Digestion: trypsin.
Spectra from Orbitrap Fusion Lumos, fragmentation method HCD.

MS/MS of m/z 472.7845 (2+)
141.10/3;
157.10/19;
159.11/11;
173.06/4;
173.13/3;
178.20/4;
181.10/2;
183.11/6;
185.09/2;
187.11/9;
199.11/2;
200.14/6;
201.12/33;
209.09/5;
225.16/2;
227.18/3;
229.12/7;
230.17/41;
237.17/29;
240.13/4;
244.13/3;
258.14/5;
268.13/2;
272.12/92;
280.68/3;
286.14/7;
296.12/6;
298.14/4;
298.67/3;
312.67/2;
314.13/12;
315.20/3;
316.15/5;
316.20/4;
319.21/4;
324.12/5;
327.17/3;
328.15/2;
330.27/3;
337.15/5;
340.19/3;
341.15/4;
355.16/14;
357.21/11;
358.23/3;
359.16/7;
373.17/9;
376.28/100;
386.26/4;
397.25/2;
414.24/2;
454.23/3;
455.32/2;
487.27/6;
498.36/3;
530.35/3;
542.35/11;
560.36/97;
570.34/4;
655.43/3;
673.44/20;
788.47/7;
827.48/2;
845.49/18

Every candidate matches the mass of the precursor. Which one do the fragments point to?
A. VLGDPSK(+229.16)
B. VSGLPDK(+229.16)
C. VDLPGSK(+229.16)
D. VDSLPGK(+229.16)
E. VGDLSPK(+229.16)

Choose E, VGDLSPK(+229.16).

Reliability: 99%
Fragment ions:
y(1): 376.28
y(3): 560.36
y(4): 673.44
y(5): 788.47
y(6): 845.49
b(2): 157.10
b(3): 272.12
y(2)-H2O: 455.32
y(3)-H2O: 542.35
y(4)-H2O: 655.43
y(6)-H2O: 827.48
y(6)-H2O++: 414.24
b(5)-H2O: 454.23
a(3): 244.13
internal GD: 173.06
internal LS-CO: 173.13
internal LS-H2O: 183.11
internal SP: 185.09
internal LS: 201.12
internal DL: 229.12
internal GDL: 286.14
internal DLS-H2O: 298.14
internal DLS: 316.15
internal GDLS: 373.17
tag ion: 230.17